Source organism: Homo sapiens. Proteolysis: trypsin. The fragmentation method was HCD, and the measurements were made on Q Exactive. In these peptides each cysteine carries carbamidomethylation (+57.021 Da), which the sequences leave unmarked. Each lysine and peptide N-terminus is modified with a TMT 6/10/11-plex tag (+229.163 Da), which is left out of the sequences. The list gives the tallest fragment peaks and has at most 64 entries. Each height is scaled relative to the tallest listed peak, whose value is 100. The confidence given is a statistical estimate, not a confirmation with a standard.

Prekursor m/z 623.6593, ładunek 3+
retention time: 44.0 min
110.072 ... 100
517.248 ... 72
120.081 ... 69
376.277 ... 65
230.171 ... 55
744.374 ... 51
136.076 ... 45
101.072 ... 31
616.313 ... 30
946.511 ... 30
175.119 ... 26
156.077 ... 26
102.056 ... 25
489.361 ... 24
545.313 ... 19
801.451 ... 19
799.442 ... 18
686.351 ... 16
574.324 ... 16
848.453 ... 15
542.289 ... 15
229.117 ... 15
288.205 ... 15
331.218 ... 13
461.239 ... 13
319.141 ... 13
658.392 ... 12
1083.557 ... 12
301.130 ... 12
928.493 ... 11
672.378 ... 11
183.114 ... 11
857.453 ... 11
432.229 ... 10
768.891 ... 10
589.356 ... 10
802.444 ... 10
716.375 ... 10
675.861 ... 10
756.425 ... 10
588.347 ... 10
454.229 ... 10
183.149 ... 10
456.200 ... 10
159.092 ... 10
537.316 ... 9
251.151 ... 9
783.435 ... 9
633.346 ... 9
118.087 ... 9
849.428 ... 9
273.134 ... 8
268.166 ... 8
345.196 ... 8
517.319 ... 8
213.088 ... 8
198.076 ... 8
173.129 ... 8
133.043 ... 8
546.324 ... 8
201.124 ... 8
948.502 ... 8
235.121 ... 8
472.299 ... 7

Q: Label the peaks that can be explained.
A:
| m/z | ion |
|---|---|
| 118.087 | y1 |
| 331.218 | b1 |
| 686.351 | b4 |
| 799.442 | b5 |
| 946.511 | b6 |
| 1083.557 | b7 |
| 542.289 | b7++ |
| 675.861 | b10++ |
| 768.891 | b12++ |
| 229.117 | y2-NH3 |
| 928.493 | b6-H2O |
| 268.166 | int PLG |
| 454.229 | int PLGAD |
| 101.072 | immonium Q |
| 102.056 | immonium E |
| 110.072 | immonium H |
| 120.081 | immonium F |
| 230.171 | tag ion |

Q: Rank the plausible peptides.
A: TPEELFHPLGADSQV (prob. 99%)

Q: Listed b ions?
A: b1, b4, b5, b6, b7, b10 and b12.

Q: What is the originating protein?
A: Solute carrier family 2, facilitated glucose transporter member 1 (SLC2A1, P11166), residues 478 to 492.

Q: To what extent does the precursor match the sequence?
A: Error in ppm: +2.2 (calculated m/z 623.6579).

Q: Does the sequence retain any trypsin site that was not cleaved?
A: None.